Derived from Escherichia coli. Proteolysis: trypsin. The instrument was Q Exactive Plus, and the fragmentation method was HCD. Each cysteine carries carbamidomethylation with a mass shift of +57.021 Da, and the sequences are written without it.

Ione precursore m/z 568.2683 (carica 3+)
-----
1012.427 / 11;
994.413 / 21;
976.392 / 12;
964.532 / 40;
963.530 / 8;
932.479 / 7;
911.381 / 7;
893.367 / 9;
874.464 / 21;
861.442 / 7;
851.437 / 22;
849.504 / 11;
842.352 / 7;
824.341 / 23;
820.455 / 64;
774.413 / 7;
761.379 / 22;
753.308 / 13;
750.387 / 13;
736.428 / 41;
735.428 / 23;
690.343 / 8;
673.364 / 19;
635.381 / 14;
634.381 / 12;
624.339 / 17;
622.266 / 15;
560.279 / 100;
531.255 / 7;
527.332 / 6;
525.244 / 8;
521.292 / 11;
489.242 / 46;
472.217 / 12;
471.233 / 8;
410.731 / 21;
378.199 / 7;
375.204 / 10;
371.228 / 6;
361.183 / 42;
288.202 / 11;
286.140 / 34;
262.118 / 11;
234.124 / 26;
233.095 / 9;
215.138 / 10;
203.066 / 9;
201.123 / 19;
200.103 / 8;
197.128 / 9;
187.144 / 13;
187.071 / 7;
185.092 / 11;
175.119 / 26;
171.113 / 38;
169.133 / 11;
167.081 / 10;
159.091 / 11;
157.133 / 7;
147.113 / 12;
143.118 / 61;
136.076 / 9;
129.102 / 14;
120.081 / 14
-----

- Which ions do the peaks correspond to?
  {"y5": 560.279, "y4": 489.242, "y3": 361.183, "y1": 175.119, "b7-H2O": 824.341, "y6": 673.364, "b5-H2O": 622.266, "b6-H2O": 753.308, "y4-NH3": 472.217, "b9-H2O": 1012.427, "a2": 233.095, "y4-H2O": 471.233, "y8": 861.442, "y9": 932.479, "y7": 774.413, "b8-H2O": 911.381, "b7": 842.352}

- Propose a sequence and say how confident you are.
  EMLEHMASTLAQGER (0.99)
Looks chimeric with: GLDITITTTAK (2+, m/z 567.32): y1 147.113, b2 171.113, b3 286.140, y5 521.292, y6 634.381, y7 735.428, y9 963.530